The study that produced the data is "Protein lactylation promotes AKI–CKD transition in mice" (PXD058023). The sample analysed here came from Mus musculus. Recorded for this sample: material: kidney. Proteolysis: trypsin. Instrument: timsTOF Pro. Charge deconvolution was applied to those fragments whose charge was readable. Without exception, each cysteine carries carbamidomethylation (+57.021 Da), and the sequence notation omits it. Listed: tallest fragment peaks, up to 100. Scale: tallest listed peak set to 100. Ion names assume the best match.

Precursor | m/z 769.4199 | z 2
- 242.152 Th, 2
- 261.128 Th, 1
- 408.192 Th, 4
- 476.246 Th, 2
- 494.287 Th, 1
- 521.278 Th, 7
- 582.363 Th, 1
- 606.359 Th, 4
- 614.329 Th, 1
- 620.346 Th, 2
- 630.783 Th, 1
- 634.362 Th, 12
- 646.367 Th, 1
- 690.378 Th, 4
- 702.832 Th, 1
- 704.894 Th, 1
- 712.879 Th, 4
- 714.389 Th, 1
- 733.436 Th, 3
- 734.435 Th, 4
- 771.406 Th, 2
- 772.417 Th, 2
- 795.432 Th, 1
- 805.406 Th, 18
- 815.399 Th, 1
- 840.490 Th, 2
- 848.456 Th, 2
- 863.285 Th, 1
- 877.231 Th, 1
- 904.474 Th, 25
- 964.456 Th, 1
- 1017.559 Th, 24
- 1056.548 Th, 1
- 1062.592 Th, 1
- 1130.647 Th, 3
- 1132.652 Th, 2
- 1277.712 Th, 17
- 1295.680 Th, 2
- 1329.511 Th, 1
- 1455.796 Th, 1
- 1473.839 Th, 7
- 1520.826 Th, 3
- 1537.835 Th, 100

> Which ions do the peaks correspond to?
1537.835	prec
904.474	y7
1017.559	y8
805.406	y6
1277.712	y10
634.362	b5
521.278	b4
690.378	y5
408.192	b3
712.879	y11 2+
1130.647	y9
733.436	b6
476.246	y4
848.456	b7
261.128	b2
1062.592	b8

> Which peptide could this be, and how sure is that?
IM[Oxidation]FLLVDK[hydroxyisobutyryl]ETAR - 90%

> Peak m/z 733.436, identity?
The peak at m/z 733.436 is b6: the first 6 residues (IMFLLV), charge 1+.

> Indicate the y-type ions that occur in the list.
y4, y5, y6, y7, y8, y9, y10 and y11.